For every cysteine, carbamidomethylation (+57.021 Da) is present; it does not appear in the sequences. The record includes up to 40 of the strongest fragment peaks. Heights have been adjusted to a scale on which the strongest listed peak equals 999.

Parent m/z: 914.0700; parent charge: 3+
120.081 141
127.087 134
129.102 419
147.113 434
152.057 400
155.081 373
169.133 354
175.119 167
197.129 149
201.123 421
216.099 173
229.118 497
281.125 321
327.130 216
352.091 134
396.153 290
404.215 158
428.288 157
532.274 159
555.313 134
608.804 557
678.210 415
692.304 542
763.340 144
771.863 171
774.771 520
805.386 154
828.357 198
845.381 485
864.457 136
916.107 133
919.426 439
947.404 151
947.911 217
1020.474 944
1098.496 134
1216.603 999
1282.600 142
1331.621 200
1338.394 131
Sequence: [Gln->pyro-Glu]-QGVEGPGGTGGSGSSPNDPVTNICQAADK (fairly high)
Mods: cyclisation to pyroglutamate on the N-terminus | Chemical formula: C110H174N34O46S | Precursor mass error: -5.9 ppm | Source protein: Retinoic acid receptor RXR-beta (RXRB, P28702) | Position in protein: 317-345 | Organism: Homo sapiens | Neutral mass: 2739.188 Da | Residues the ladder does not order: Q1-S15, P16-N17, P19-V20, A26-D28
Ions assigned:
120.081 141 ?
127.087 134 int GP-CO
129.102 419 y1-H2O+
147.113 434 y1+
152.057 400 ?
155.081 373 int GP
169.133 354 int PV-CO
175.119 167 ?
197.129 149 int PV
201.123 421 int VT
216.099 173 int TN
229.118 497 int VE
281.125 321 ?
327.130 216 int PND
352.091 134 ?
396.153 290 ?
404.215 158 y4+
428.288 157 ?
532.274 159 y5+
555.313 134 ?
608.804 557 y11++
678.210 415 ?
692.304 542 y6+
763.340 144 y14-NH3++
771.863 171 y14++
774.771 520 ?
805.386 154 y7+
828.357 198 ?
845.381 485 ?
864.457 136 ?
916.107 133 ?
919.426 439 y8+
947.404 151 ?
947.911 217 ?
1020.474 944 y9+
1098.496 134 ?
1216.603 999 y11+
1282.600 142 ?
1331.621 200 y12+
1338.394 131 ?

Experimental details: Sample organism: Homo sapiens. Sample conditions: method: Q Exactive. Fragmented by HCD.